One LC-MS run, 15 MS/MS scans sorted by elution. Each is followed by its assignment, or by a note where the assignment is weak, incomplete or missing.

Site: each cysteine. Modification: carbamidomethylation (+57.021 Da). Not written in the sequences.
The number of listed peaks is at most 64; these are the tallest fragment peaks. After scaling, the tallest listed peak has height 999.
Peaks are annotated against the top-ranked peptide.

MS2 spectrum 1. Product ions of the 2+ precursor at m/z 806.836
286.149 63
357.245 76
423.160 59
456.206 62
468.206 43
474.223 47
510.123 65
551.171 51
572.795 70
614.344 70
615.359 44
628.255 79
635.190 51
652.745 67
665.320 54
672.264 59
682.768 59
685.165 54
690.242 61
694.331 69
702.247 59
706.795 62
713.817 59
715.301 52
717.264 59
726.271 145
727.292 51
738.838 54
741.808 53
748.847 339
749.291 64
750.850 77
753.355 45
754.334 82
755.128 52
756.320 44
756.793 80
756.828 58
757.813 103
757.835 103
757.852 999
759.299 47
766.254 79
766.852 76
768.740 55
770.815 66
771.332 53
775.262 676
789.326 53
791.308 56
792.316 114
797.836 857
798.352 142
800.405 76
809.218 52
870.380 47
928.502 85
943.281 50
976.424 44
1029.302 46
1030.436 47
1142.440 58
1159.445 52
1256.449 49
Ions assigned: [(357.25, "y3"), (614.34, "y6"), (800.41, "y8"), (928.50, "y9"), (572.80, "y11^2"), (713.82, "y13^2"), (685.17, "b6"), (1256.45, "b12"), (628.26, "b13-H3PO4^2"), (757.85, "precursor-H3PO4^2"), (797.84, "precursor-H2O^2")]
Possible peptides:
1. EGS(+79.97)DSEKGEGAEPLK (confidence 55%)
2. EGSDS(+79.97)EKGEGAEPLK (confidence 5%)

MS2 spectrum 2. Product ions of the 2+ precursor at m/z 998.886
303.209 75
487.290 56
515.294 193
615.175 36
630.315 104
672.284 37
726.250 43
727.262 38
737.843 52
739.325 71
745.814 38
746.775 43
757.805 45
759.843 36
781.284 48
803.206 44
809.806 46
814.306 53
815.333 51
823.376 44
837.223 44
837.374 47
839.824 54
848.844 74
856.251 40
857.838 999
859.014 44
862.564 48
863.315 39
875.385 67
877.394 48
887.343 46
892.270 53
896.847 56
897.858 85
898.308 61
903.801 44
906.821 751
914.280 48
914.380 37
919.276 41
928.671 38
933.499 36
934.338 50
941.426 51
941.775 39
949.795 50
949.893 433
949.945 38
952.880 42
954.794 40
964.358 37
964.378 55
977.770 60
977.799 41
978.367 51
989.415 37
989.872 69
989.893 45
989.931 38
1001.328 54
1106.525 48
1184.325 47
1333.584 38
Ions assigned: [(303.21, "y2"), (515.29, "y4"), (630.32, "y5"), (989.42, "y8"), (906.82, "y15^2"), (857.84, "y15-H3PO4^2"), (898.31, "y15-NH3^2"), (914.38, "y16-H3PO4^2"), (949.89, "precursor-H3PO4^2"), (989.87, "precursor-H2O^2")]
Possible peptides:
1. AIPEES(+79.97)GDEDEDDPDKR (confidence 65%)

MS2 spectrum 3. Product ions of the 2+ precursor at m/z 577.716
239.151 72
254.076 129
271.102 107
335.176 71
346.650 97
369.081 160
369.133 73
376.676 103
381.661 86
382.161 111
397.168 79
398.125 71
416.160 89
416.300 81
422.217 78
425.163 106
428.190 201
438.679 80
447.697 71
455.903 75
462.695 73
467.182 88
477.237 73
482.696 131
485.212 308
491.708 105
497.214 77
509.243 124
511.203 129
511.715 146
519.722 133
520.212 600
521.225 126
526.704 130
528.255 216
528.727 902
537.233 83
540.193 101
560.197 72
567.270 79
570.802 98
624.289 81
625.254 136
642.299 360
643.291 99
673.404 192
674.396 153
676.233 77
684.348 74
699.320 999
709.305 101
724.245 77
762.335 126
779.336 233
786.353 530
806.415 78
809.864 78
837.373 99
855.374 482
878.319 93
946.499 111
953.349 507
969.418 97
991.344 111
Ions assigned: [(528.26, "y5"), (642.30, "y6"), (699.32, "y7"), (786.35, "y8"), (953.35, "y9"), (369.08, "b3"), (540.19, "b10^2"), (855.37, "y9-H3PO4"), (428.19, "y9-H3PO4^2"), (969.42, "y10-H3PO4"), (485.21, "y10-H3PO4^2"), (271.10, "b3-H3PO4"), (779.34, "b8-H3PO4"), (991.34, "b9-NH3"), (528.73, "precursor-H3PO4^2")]
Possible peptides:
1. SNS(+79.97)SGNLHMAG (confidence 98%)
Monoisotopic mass: 1153.4223 Da | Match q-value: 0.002

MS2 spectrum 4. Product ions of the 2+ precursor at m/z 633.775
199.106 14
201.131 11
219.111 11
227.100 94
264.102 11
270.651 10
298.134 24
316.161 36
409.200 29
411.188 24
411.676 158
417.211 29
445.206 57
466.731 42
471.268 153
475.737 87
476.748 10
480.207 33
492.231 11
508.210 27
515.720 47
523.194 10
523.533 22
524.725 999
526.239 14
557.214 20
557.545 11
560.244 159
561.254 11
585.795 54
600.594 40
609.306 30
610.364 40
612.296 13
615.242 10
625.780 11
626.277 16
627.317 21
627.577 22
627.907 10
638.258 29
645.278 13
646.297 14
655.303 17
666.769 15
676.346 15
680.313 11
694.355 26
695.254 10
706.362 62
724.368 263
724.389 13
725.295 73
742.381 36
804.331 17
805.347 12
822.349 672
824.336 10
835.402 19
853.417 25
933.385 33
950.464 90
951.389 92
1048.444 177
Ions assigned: [(471.27, "y5"), (638.26, "y6"), (725.30, "y7"), (822.35, "y8"), (411.68, "y8^2"), (951.39, "y9"), (1048.44, "y10"), (524.73, "y10^2"), (560.24, "y11^2"), (219.11, "b2"), (316.16, "b3"), (445.21, "b4"), (270.65, "y6-H3PO4^2"), (627.32, "y7-H3PO4"), (724.37, "y8-H3PO4"), (804.33, "y8-H2O"), (853.42, "y9-H3PO4"), (933.39, "y9-H2O"), (950.46, "y10-H3PO4"), (475.74, "y10-H3PO4^2"), (515.72, "y10-H2O^2"), (417.21, "a4"), (199.11, "internal-PE-CO"), (227.10, "internal-PE"), (411.19, "internal-PEPS")]
Possible peptides:
1. FAPEPSS(+79.97)PGAAR (confidence 95%)
Monoisotopic mass: 1265.5442 Da | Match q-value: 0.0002

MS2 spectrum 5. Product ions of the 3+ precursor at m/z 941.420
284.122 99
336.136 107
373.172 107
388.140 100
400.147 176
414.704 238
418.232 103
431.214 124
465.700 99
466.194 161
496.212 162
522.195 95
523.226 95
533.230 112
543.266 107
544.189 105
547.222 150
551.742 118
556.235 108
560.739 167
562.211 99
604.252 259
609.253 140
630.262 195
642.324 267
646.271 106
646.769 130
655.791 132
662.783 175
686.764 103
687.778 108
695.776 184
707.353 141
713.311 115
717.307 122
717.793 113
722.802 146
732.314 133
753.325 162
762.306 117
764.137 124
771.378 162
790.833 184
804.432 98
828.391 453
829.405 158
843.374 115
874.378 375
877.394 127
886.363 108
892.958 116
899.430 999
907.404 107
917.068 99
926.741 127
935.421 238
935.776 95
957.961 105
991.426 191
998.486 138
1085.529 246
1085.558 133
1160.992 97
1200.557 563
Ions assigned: [(418.23, "y4"), (642.32, "y6"), (771.38, "y7"), (828.39, "y8"), (414.70, "y8^2"), (899.43, "y9"), (998.49, "y10"), (1085.53, "y11"), (543.27, "y11^2"), (1200.56, "y12"), (609.25, "b6"), (762.31, "b18^2"), (717.79, "b17-H2O^2"), (753.33, "b18-H2O^2"), (935.42, "precursor-H2O^3"), (284.12, "internal-PAD"), (373.17, "internal-SAVD")]
Possible peptides:
1. TSPADHGGSVGS(-18.01)ESGGSAVDSVAGEHSVSGR (confidence 10%)
2. TSPADHGGSVGSESGGS(-18.01)AVDSVAGEHSVSGR (confidence 10%)
3. TSPADHGGSVGSES(-18.01)GGSAVDSVAGEHSVSGR (confidence 10%)
4. TSPADHGGS(-18.01)VGSESGGSAVDSVAGEHSVSGR (confidence 5%)

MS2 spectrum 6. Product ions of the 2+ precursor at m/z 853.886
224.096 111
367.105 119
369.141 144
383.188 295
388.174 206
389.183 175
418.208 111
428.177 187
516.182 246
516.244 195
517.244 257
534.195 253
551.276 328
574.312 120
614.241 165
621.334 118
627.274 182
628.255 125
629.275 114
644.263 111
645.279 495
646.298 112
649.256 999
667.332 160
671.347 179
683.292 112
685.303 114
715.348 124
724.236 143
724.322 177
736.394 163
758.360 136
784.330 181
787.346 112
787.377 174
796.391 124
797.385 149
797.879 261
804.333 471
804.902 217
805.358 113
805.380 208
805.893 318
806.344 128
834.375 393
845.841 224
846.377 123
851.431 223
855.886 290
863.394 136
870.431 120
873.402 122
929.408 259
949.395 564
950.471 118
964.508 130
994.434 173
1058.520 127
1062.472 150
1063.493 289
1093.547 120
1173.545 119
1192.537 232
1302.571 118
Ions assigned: [(649.26, "y6"), (834.38, "y8"), (949.40, "y9"), (1062.47, "y10"), (724.32, "y13^2"), (388.17, "b4"), (516.24, "b5"), (645.28, "b6"), (758.36, "b7"), (873.40, "b8"), (1058.52, "b10"), (383.19, "y4-H3PO4"), (534.20, "y5-H2O"), (551.28, "y6-H3PO4"), (736.39, "y8-H3PO4"), (851.43, "y9-H3PO4"), (964.51, "y10-H3PO4"), (1093.55, "y11-H3PO4"), (1302.57, "y12-NH3"), (627.27, "b6-H2O"), (628.26, "b6-NH3"), (787.35, "b15-H2O^2"), (804.90, "precursor-H3PO4^2")]
Possible peptides:
1. STAQQELDGKPAS(+79.97)PTP (confidence 85%)
Monoisotopic mass: 1705.7560 Da | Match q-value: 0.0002

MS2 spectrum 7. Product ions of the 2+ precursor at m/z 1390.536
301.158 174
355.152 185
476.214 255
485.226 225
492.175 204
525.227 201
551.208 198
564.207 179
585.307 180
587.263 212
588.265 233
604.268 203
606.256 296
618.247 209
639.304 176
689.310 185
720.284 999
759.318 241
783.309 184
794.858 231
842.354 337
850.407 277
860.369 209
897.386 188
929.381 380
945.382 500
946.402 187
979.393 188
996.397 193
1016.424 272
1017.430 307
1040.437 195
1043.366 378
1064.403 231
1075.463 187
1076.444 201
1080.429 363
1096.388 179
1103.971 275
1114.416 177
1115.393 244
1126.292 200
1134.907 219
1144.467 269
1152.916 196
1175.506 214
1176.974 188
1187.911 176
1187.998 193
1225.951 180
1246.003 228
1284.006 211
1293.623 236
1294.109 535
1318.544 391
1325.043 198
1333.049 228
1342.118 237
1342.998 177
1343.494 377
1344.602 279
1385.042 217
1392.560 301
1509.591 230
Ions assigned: [(476.21, "y4"), (720.28, "y6"), (1343.49, "y12"), (1225.95, "y23^2"), (1333.05, "y25^2"), (587.26, "b6"), (759.32, "b8"), (860.37, "b9"), (1076.44, "b11"), (1175.51, "b12"), (945.38, "y9-H2O"), (1016.42, "y10-H2O"), (1017.43, "y10-NH3"), (1144.47, "y11-H2O"), (1152.92, "y22-NH3^2"), (1176.97, "y23-H3PO4^2"), (842.35, "b9-H2O"), (929.38, "b10-H2O")]
Possible peptides:
1. DTLEGAGDTSEVM(+15.99)DT(+79.97)QAGSVDEEN(+0.98)GR (confidence 35%)

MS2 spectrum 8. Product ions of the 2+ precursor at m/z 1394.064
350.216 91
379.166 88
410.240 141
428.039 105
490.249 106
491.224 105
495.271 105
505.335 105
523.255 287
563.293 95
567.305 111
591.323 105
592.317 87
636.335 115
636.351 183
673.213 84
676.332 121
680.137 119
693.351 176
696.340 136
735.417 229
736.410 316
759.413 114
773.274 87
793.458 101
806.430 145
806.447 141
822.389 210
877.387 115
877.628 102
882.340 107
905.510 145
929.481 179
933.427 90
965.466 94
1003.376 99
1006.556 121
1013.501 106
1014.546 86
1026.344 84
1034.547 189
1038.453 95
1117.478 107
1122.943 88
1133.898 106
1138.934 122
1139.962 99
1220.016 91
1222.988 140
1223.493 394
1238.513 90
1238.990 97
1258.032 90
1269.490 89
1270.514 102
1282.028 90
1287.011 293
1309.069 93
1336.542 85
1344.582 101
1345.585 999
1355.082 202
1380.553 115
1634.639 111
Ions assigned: [(693.35, "y6"), (822.39, "y7"), (1038.45, "y9"), (1287.01, "y22^2"), (410.24, "b4"), (933.43, "y8-H2O"), (1223.49, "y11-NH3"), (1139.96, "y20-H3PO4^2"), (1344.58, "precursor-H3PO4^2")]
Possible peptides:
1. VNPVT(+79.97)SLSEN(+0.98)YTCSDSEESSEKDK selected as M+1 (confidence 45%)
2. VNPVTSLSENYTCS(+79.97)DSEESSEKDK selected as M+2 (confidence 5%)

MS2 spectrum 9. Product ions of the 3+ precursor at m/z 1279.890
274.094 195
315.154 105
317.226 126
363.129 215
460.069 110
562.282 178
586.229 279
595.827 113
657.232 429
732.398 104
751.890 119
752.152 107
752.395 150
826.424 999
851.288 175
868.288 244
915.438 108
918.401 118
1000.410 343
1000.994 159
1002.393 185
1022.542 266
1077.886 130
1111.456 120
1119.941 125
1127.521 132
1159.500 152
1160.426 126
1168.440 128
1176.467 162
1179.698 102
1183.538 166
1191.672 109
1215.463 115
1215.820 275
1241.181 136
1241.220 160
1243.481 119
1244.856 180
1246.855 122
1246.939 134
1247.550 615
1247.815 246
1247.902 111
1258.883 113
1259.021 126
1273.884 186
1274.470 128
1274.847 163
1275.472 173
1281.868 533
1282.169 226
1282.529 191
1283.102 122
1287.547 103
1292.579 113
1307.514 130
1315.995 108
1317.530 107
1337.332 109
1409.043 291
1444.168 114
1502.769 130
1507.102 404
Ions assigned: [(826.42, "y8"), (1022.54, "y10"), (595.83, "y12^2"), (1502.77, "y15"), (751.89, "y15^2"), (1000.99, "y20^2"), (1183.54, "y23^2"), (363.13, "b3"), (1168.44, "b21^2"), (915.44, "y18-NH3^2"), (586.23, "b6-H3PO4"), (1176.47, "b11-H3PO4"), (1316.00, "b24-NH3^2"), (1273.88, "precursor-H2O^3"), (752.40, "y15^2 M+1")]
Possible peptides:
1. M(+15.99)SQPGS(+79.97)PS(+79.97)PKTPTPST(+79.97)PGDTQPNTPAPVPPAEDGIK (confidence 20%)
2. M(+15.99)SQPGS(+79.97)PS(+79.97)PKTPTPS(+79.97)TPGDTQPNTPAPVPPAEDGIK (confidence 15%)
3. M(+15.99)SQPGS(+79.97)PSPKT(+79.97)PTPST(+79.97)PGDTQPNTPAPVPPAEDGIK (confidence 10%)
4. M(+15.99)SQPGS(+79.97)PS(+79.97)PKTPT(+79.97)PSTPGDTQPNTPAPVPPAEDGIK (confidence 5%)

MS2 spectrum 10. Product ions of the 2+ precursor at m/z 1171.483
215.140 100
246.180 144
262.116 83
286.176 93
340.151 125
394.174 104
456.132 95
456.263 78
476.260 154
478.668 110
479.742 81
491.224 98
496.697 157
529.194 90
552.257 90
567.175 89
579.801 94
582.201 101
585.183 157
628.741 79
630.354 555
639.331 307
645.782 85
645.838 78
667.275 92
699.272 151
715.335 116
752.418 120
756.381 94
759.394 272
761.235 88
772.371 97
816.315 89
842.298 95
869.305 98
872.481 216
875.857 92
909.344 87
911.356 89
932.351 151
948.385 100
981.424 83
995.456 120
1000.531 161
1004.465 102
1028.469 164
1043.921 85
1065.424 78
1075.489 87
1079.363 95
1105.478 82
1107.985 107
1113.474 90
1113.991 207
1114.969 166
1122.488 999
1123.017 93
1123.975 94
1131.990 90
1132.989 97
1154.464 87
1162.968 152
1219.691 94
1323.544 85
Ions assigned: [(246.18, "y2"), (476.26, "y4"), (639.33, "y5"), (752.42, "y6"), (585.18, "b5"), (842.30, "b7"), (567.18, "b5-H2O"), (1122.49, "precursor-H3PO4^2"), (1162.97, "precursor-NH3^2")]
Possible peptides:
1. KDSSS(+79.97)QENMVEDCLYETVK (confidence 30%)
2. KDS(+79.97)SSQENMVEDCLYETVK (confidence 25%)
3. KDSS(+79.97)SQENMVEDCLYETVK (confidence 15%)

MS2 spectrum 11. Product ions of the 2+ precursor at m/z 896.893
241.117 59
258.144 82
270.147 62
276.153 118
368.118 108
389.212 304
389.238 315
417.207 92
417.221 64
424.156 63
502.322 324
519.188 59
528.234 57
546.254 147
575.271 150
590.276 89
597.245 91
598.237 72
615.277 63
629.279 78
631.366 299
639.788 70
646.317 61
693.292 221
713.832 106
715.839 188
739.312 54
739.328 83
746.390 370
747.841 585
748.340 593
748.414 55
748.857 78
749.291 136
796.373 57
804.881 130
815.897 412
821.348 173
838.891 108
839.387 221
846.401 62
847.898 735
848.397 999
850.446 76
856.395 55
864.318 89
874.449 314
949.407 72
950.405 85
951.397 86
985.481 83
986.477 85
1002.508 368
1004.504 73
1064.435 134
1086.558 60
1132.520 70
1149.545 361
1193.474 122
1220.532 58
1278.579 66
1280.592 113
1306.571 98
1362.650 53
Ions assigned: [(276.15, "y2"), (389.24, "y3"), (502.32, "y4"), (631.37, "y5"), (746.39, "y6"), (874.45, "y7"), (1002.51, "y8"), (1149.55, "y9"), (575.27, "y9^2"), (1278.58, "y10"), (639.79, "y10^2"), (368.12, "b3"), (258.14, "y2-H2O"), (985.48, "y8-NH3"), (1132.52, "y9-NH3"), (747.84, "y12-H3PO4^2"), (270.15, "b3-H3PO4"), (417.21, "b4-H3PO4"), (546.25, "b5-H3PO4"), (693.29, "b6-H3PO4"), (821.35, "b7-H3PO4"), (949.41, "b8-H3PO4"), (1064.44, "b9-H3PO4"), (1193.47, "b10-H3PO4"), (1306.57, "b11-H3PO4"), (847.90, "precursor-H3PO4^2"), (519.19, "internal-M(+15.99)QQD"), (748.34, "y12-H3PO4^2 M+1"), (848.40, "precursor-H3PO4^2 M+1"), (950.41, "b8-H3PO4 M+1"), (986.48, "y8-NH3 M+1")]
Possible peptides:
1. SLS(+79.97)FEM(+15.99)QQDELIEK (confidence 80%)
2. S(+79.97)LSFEM(+15.99)QQDELIEK (confidence 20%)

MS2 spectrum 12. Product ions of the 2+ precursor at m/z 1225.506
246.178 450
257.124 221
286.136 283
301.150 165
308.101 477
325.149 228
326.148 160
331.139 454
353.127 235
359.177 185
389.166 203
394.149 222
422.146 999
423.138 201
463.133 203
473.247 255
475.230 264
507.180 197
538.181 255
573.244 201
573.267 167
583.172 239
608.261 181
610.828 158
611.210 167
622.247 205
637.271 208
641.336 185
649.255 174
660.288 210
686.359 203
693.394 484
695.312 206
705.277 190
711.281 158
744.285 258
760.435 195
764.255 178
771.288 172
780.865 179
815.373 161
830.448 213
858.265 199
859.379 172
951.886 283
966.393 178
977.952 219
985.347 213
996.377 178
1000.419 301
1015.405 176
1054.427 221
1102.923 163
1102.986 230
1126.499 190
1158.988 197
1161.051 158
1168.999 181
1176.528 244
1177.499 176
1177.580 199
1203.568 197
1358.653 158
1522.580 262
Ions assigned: [(246.18, "y2"), (693.39, "y6"), (830.45, "y7"), (1358.65, "y12"), (780.87, "y14^2"), (308.10, "b2"), (422.15, "b3"), (996.38, "b17^2"), (1102.92, "b19^2"), (815.37, "y15-H3PO4^2"), (1102.99, "y20-H3PO4^2"), (649.26, "b5-NH3"), (705.28, "b6-H2O"), (1522.58, "b14-H3PO4"), (394.15, "a3"), (1176.53, "precursor-H3PO4^2"), (301.15, "internal-SNV")]
Possible peptides:
1. FCNIMGS(+79.97)SN(+0.98)GVDQEHFSNVVK (confidence 75%)

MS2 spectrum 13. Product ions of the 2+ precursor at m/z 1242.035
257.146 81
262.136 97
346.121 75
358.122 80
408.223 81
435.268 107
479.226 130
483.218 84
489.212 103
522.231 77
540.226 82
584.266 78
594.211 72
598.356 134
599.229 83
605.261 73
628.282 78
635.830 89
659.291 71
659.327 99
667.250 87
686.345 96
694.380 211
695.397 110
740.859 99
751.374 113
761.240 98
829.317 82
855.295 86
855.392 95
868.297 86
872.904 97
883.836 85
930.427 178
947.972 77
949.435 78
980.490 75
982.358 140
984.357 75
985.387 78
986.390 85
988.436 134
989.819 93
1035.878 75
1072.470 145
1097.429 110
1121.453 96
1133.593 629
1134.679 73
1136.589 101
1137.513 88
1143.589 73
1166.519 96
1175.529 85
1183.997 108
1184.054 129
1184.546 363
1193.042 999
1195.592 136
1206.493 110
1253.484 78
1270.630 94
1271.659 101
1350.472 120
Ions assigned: [(435.27, "y3"), (694.38, "y6"), (1133.59, "y10"), (1270.63, "y11"), (635.83, "y11^2"), (686.35, "y12^2"), (872.90, "y15^2"), (930.43, "y16^2"), (868.30, "b7"), (1350.47, "b11"), (829.32, "b14-NH3^2"), (1193.04, "precursor-H3PO4^2"), (346.12, "internal-DET")]
Possible peptides:
1. IEVS(+79.97)DDEDETHPNIDTASLFR (confidence 75%)

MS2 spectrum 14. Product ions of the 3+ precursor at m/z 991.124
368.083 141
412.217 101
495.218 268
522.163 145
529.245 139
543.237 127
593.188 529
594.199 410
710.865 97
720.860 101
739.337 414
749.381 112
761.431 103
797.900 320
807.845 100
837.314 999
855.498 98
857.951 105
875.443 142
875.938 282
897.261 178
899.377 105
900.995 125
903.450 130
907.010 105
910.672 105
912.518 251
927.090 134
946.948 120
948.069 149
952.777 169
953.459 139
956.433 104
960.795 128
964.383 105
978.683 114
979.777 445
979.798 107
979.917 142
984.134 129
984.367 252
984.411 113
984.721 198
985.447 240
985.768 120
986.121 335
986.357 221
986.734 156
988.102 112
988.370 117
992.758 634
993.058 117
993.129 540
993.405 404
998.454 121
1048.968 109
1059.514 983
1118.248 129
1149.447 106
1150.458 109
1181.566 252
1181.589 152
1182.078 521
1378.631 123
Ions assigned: [(855.50, "y9"), (912.52, "y10"), (720.86, "y16^2"), (749.38, "y17^2"), (797.90, "y18^2"), (903.45, "y21^2"), (946.95, "y22^2"), (368.08, "b3"), (522.16, "b5"), (593.19, "b6"), (837.31, "b8"), (495.22, "b6-H3PO4"), (739.34, "b8-H3PO4")]
Possible peptides:
1. AES(+79.97)PGAPFP(+15.99)GASGPGPGPGAGMDGPGASAVVVR selected as M+1 (confidence 50%)
2. AES(+79.97)PGAPFPGASGP(+15.99)GPGPGAGMDGPGASAVVVR selected as M+1 (confidence 15%)

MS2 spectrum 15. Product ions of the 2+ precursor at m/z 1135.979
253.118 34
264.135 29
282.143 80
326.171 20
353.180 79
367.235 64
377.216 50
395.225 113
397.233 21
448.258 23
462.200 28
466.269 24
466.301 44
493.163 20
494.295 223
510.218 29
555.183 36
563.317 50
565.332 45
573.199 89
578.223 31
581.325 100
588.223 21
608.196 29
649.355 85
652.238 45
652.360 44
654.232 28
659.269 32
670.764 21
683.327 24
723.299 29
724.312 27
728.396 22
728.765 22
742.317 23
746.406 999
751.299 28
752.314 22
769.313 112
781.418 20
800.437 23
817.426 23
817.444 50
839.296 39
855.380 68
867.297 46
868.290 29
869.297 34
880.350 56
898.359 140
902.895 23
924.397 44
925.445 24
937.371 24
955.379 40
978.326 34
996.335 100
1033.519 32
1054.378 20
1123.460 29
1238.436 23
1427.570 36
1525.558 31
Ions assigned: [(253.12, "y2"), (649.36, "y6"), (746.41, "y7"), (817.44, "y8"), (1033.52, "y10"), (867.30, "b7"), (996.34, "b8"), (1238.44, "b11"), (1525.56, "b14"), (728.40, "y7-H2O"), (573.20, "b5-H3PO4"), (769.31, "b7-H3PO4"), (898.36, "b8-H3PO4"), (978.33, "b8-H2O"), (955.38, "b9-H3PO4"), (1427.57, "b14-H3PO4"), (839.30, "a7"), (264.14, "internal-PPS-H2O"), (282.14, "internal-PPS"), (326.17, "internal-PVE"), (353.18, "internal-APPS"), (494.30, "internal-PPSLV"), (581.33, "internal-PPSLVS")]
Possible peptides:
1. ECVDS(+79.97)PVEGGQSEAPPSLVSF (confidence 90%)
Monoisotopic mass: 2269.9450 Da | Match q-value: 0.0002

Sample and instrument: Species: Homo sapiens. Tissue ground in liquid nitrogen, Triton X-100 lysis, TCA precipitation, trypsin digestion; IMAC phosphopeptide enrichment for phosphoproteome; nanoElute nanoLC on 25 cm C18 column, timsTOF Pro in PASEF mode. The digesting enzyme was trypsin.